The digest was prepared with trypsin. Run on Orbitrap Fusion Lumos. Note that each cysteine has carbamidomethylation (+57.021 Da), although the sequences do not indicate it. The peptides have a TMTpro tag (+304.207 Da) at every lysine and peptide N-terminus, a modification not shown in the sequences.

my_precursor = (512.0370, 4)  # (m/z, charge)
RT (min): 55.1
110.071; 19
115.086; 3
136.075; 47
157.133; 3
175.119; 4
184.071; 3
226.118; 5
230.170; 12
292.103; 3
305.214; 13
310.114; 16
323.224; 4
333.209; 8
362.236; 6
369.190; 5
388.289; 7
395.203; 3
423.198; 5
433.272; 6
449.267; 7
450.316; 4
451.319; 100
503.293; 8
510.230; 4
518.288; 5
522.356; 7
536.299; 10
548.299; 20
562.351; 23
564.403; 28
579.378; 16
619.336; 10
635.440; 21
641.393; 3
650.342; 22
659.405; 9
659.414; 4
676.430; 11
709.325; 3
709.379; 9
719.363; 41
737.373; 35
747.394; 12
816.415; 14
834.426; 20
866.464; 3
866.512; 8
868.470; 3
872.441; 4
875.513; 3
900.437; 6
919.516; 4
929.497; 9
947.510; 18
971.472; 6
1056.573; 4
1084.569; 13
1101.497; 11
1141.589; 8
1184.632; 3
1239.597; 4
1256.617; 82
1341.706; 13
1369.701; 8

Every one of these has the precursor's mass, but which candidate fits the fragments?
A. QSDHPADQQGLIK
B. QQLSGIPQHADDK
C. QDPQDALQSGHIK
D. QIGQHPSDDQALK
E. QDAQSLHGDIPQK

E
b and y ions that find a matching peak: 3 for A, 2 for B, 4 for C, 4 for D and 13 for E.

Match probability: 99%
Peak identities: imm(H) (110.071), internal PQ (226.118), cleaved tag (305.214), internal HGD (310.114), internal SLHG (395.203), internal LHGD (423.198), b1 (433.272), y1 (451.319), b2 (548.299), y2-NH3 (562.351), y2 (579.378), b3 (619.336), y3-NH3 (659.405), y3 (676.430), b4 (747.394), b5-H2O (816.415), b5 (834.426), a6 (919.516), b6-H2O (929.497), b6 (947.510), a7 (1056.573), b7 (1084.569), b8 (1141.589), b9-NH3 (1239.597), b9 (1256.617), a10 (1341.706), b10 (1369.701)